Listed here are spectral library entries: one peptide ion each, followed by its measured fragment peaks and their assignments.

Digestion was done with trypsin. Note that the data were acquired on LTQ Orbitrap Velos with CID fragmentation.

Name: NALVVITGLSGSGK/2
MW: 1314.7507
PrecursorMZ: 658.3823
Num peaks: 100
231.06 39
248.09 253
291.17 54 y3
299.17 186 b3
305.18 44
310.14 49
322.09 58
330.13 46
347.15 112
348.19 204 y4
355.27 39
398.24 289 b4
401.16 70
418.19 217 y5-17
419.20 39
426.31 311
433.24 42
435.22 185 y5
442.28 61
482.34 94
485.32 70
497.31 121 b5
513.27 48
517.26 152
520.27 126
534.84 339
545.30 54
548.30 66 y6
551.31 83
562.80 67
572.34 68
584.82 44
589.37 999
591.32 73
591.86 287
598.32 126
605.33 413 y7
610.39 128 b6
614.67 42
615.38 40
635.34 78
639.80 50
640.89 43
641.30 42
642.35 52
643.80 57
644.32 107
644.66 43
645.35 50
646.35 65
646.68 39
647.35 73
648.32 150
670.43 56
684.41 46
691.36 39
706.37 184 y8
710.37 117
711.44 236 b7
726.88 91
727.40 709
727.87 40
742.40 42
746.87 39
767.90 46
770.89 42
774.73 108
775.06 87
777.39 124
778.37 42
785.44 48
799.50 205
801.39 42
810.45 39
817.41 520
817.75 618
818.08 304
819.45 173 y9
834.42 136
843.95 55
848.42 97
853.42 57
873.43 94
874.42 48
881.55 131 b9
884.94 68
890.46 183
898.57 525
918.52 411 y10
961.49 47
968.58 183 b10
969.60 326
1005.56 65
1017.60 175 y11
1068.68 580
1070.70 105
1112.65 43
1113.66 47 y12-17
1130.69 39 y12
1168.62 46
Certainty: 0.99

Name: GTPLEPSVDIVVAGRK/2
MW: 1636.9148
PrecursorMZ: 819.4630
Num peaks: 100
334.18 21
340.19 80 int. PLE
360.23 22 y3
361.24 18
431.27 55 y4
447.26 22
449.29 18
452.25 18
470.26 28 a5
480.24 273 b5-18
498.26 158 b5
500.25 23
530.34 65 y5
558.29 76
558.79 122
561.36 21
570.84 134 y11^2
607.32 18
618.34 38
626.36 40 y12-18^2
629.41 42 y6
635.37 65 y12^2
658.34 23
658.84 34
659.34 36
666.85 118
667.35 258
667.85 335
672.33 24
672.84 48
673.33 75
690.34 65
713.88 21
716.35 23
716.85 36
719.39 47
722.90 20
731.43 43 y14-18^2
738.36 18
740.43 999 y14^2
742.50 175 y7
746.42 44 b15^2
750.89 21
751.40 42
751.89 87
752.39 89
763.40 24 b8-18
773.88 31
775.46 22
776.46 24
781.42 19 b8
785.92 23
797.47 24
797.96 18
799.90 21
800.42 28
801.46 90
803.41 18
805.75 44
806.08 38
808.40 126
837.92 19
838.41 36
857.52 65 y8
878.42 39 b9-18
895.42 21
896.43 58 b9
944.94 29
945.47 22
947.48 49
948.48 67
998.02 21
1012.58 29
1018.57 22
1045.02 33
1045.51 61
1047.55 27
1090.57 22 b11-18
1101.57 23
1102.05 62
1104.59 26
1105.60 46
1106.60 47
1108.60 20 b11
1115.57 75
1116.58 155
1122.67 21 y11-18
1140.67 922 y11
1152.07 19
1152.58 61
1161.08 46
1161.58 141
1162.60 28
1187.62 27
1189.64 19 b12-18
1269.72 61 y12
1332.68 31
1333.68 52
1334.68 82
1382.81 27 y13
Certainty: 0.99

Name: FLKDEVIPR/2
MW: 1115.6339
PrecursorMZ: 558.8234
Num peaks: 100
175.12 27 y1
185.16 24 int. VI-28
213.16 31 int. VI
231.10 18
232.14 72
233.16 122 a2
242.19 21 int. LK
246.18 52
261.16 56 b2
272.17 223 y2
288.20 19
385.26 132 y3
389.25 43 b3
400.23 19
403.23 91
405.21 24
413.24 31
419.75 24 y7-18^2
420.24 61 y7-17^2
428.75 999 y7^2
469.12 18
479.30 35
480.26 47
484.32 152 y4
485.29 119 y8^2
490.94 23
493.72 29
496.94 73
497.27 66
497.61 19
499.24 24
504.28 159 b4
504.75 71
505.24 31
505.30 25
508.75 28
512.31 57
512.97 39
513.94 21
514.23 25
514.28 21
516.31 23
520.24 33
524.78 30
526.29 25
526.76 153
530.62 33
530.96 31
535.75 205
541.31 79
544.31 30
545.31 531
545.65 458
545.99 149
547.28 26
547.77 25
549.25 32
549.82 37 precursor-18^2
568.83 21
577.83 19
579.83 85
583.35 34
585.32 26
613.37 200 y5
625.36 39
629.36 42
630.85 26
633.32 79 b5
634.38 59
634.87 30
651.35 30
664.88 47
688.36 82
689.35 21
710.34 37
711.44 26
715.25 23
719.35 111
719.85 118
720.91 37
728.39 568 y6
732.40 70 b6
735.90 78
744.90 112
747.41 28
748.36 88
762.34 32
768.96 37
779.41 21
783.88 34
831.45 19
832.38 19
845.48 200 b7
856.49 251 y7
872.46 67
876.45 89
888.49 30
893.47 18
971.52 29
989.53 91
Certainty: 0.99

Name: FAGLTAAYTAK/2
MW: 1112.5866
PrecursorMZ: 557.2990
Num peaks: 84
191.12 172 a2
199.18 15
218.15 19 y2
219.11 184 b2
242.15 13 int. AGL
272.15 11
276.13 214 b3
315.20 33
318.14 18
319.20 92 y3
344.20 20
361.22 420 a4
389.22 383 b4
429.25 15
430.21 11
439.24 180 y9-18^2
444.26 13
448.25 15 y9^2
458.24 12
461.23 13
462.27 31 a5
464.25 11 y4-18
465.25 10
469.74 104
472.25 124 b5-18
474.25 11
474.76 22 y10-18^2
476.25 36
479.21 139
482.26 142 y4
484.27 18
486.26 40
487.24 15
487.75 39
488.76 51
490.27 178 b5
495.33 26
517.28 17
517.61 24
518.25 21
524.76 12
533.31 18
535.29 45 y5-18
536.78 29
537.30 54
537.34 56
537.78 34
538.33 37
539.29 60
540.82 12
543.29 76 b6-18
544.29 12
545.79 629
572.80 21
573.30 33
589.29 23
614.33 41 b7-18
623.32 24
624.33 368 y6
632.34 68 b7
633.34 72
653.99 11
665.01 12
665.34 13
688.36 14
707.37 21 y7-18
715.36 11
723.86 29
725.38 999 y7
777.39 28 b8-18
778.38 14
780.40 21
794.37 15
795.40 44 b8
820.46 11 y8-18
837.43 25
838.47 62 y8
877.48 123 y9-18
879.47 16
895.49 704 y9
938.47 45
949.49 11
966.52 31 y10
976.50 23
Certainty: 0.99

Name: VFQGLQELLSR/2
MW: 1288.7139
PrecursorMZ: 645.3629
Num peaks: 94
219.15 86 a2
247.14 64 b2
262.15 354 y2
276.13 27 int. FQ
347.21 12 a3
357.22 12
359.24 10
361.15 13
375.23 359 y3
381.22 17
432.22 47 b4
460.28 15
488.32 161 y4
500.29 11
513.29 116 y9-18^2
517.32 37 a5
522.29 999 y9^2
528.28 30 b5-17
531.33 11
538.82 25
539.33 11
545.31 230 b5
549.26 11
586.95 13
587.32 15
595.83 125 y10^2
603.34 12
603.84 14
617.36 220 y5
617.83 12
620.29 14
620.63 13
620.97 13
627.35 55
629.36 11
633.65 12
634.86 19
635.10 26
635.34 14
635.54 10
635.81 12
636.36 50 precursor-18^2
656.33 25 b6-17
666.86 14
667.37 22
673.36 117 b6
682.32 13
682.65 15
705.97 10
706.42 10
728.39 14 y6-17
740.02 11
745.42 347 y6
753.34 17
753.90 11
762.05 13
762.38 18
765.41 14
771.36 12
771.69 16
785.40 14
787.44 18
790.44 24
790.77 21
794.74 39
795.07 65
795.41 54
798.41 11
802.41 97 b7
810.45 28
829.89 18
836.46 10
852.43 12
858.50 78 y7
862.43 13
866.47 19
866.98 22
867.49 12
879.41 16
881.48 10
897.51 15 y8-18
898.48 37
900.51 19
902.00 44
915.52 612 y8
979.52 10
1010.58 13
1011.55 22 b9-17
1026.56 37 y9-17
1028.58 348 b9
1043.58 202 y9
1097.60 39 b10-18
1115.61 62 b10
1117.61 12
Certainty: 0.99